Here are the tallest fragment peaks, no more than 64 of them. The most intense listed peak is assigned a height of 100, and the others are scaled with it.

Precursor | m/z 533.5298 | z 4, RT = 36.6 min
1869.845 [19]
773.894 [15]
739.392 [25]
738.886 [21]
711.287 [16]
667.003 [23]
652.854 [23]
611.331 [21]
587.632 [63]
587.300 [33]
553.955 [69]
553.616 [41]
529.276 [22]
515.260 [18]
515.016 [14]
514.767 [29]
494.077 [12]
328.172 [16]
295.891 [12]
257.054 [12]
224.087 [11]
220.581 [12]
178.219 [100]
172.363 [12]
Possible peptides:
1) HFGK(+114.04)APGTPHSHTKPYVR - 60%
2) something else - 40%
Neutral mass: 2130.090 Da
Annotation:
y13++ iso1: 739.392
y11-H2O++: 652.854
p-NH3++++: 529.276
y13++: 738.886
y10++: 611.331
b5++: 328.172

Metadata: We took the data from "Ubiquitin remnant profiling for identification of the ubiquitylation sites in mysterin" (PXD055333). The material is from Homo sapiens. Recorded for this sample: strain: HEK293T; material: cells; genotype: mysterin RING finger and RZ finger mutant (H4014N/H4509A) overexpression; extract: K-ε-GG ubiquitin remnant peptide enrichment. Proteolytic enzyme: trypsin. MS/MS on Orbitrap Fusion Lumos, fragmentation by HCD.